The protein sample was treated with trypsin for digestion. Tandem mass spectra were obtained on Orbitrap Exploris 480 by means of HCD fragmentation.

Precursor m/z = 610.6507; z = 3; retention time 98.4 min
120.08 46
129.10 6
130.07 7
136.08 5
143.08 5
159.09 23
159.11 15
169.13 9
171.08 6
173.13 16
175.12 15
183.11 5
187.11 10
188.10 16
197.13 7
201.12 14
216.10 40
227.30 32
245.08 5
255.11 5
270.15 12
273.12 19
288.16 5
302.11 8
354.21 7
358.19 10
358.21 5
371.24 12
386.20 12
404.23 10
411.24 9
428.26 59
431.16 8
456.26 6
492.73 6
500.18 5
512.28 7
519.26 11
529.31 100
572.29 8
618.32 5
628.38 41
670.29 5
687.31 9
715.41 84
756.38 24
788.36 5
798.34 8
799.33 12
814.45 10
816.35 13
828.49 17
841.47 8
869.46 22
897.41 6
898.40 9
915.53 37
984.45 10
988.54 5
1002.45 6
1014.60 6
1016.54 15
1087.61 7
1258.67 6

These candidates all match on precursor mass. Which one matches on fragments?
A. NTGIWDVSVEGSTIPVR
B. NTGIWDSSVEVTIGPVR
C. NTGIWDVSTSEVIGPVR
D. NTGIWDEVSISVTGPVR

The answer is D.

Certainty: 0.99
Annotated peaks: 175.12 = y_1 +R; 371.24 = y_3 +PV; 428.26 = y_4 +G; 529.31 = y_5 +T; 628.38 = y_6 +V; 715.41 = y_7 +S; 358.21 = y_7++; 828.49 = y_8 +I; 915.53 = y_9 +S; 1014.60 = y_10 +V; 1258.67 = y_12 +DE; 216.10 = b_2 +NT; 273.12 = b_3 +G; 386.20 = b_4 +I; 572.29 = b_5 +W; 687.31 = b_6 +D; 816.35 = b_7 +E; 1002.45 = b_9 +VS; 354.21 = y_3-NH3; 411.24 = y_4-NH3; 512.28 = y_5-NH3; 255.11 = b_3-H2O; 670.29 = b_6-NH3; 798.34 = b_7-H2O; 799.33 = b_7-NH3; 897.41 = b_8-H2O; 898.40 = b_8-NH3; 984.45 = b_9-H2O; 188.10 = a_2; 788.36 = a_7; 159.11 = int(VS-CO); 169.13 = int(PV-CO); 173.13 = int(SI-CO); 183.11 = int(SI-H2O); 187.11 = int(VS); 197.13 = int(PV); 201.12 = int(SI); 245.08 = int(DE); 270.15 = int(SIS-H2O); 288.16 = int(SIS); 302.11 = int(WD); 431.16 = int(WDE); 159.09 = immonium W